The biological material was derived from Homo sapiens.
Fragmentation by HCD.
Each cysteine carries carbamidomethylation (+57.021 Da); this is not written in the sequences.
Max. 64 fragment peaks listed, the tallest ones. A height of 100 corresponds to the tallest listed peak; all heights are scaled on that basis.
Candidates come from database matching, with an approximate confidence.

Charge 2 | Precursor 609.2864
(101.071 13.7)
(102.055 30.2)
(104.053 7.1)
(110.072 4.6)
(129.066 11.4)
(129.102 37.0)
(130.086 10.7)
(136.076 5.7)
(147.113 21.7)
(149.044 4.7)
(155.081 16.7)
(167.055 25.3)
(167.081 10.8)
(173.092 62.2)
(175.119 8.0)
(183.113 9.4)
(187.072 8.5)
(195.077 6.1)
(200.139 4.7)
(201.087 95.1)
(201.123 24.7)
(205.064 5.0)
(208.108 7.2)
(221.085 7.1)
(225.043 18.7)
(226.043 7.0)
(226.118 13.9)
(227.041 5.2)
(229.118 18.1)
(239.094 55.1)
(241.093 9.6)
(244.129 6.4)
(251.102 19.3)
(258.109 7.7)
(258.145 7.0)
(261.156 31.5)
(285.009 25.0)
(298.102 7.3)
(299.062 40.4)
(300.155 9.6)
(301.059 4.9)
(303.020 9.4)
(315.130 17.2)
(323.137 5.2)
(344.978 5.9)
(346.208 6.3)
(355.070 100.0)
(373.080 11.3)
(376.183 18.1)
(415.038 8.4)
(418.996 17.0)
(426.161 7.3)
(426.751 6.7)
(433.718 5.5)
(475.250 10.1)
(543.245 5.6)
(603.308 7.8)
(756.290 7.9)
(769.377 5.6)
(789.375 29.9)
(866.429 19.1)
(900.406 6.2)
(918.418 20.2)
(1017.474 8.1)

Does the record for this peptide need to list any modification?
No, nothing to report.

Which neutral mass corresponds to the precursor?
That works out to 1216.558 Da: (m/z − 1.00728) × 2.

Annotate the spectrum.
y1 at 147.11, y2 at 261.16, y3 at 376.18, y4 at 475.25, y5 at 603.31, y7 at 789.38, y8 at 918.42, b2 at 201.09, b3 at 300.16, y1-H2O at 129.10, y1-NH3 at 130.09, y2-NH3 at 244.13, y8-H2O at 900.41, a2 at 173.09, internal-GEQ at 315.13, imm. Q at 101.07, imm. E at 102.06

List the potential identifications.
AEVEGEQVDNK, confident

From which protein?
Mitochondrial proton/calcium exchanger protein (LETM1, O95202), residues 453 to 463.

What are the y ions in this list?
y1, y2, y3, y4, y5, y7 and y8.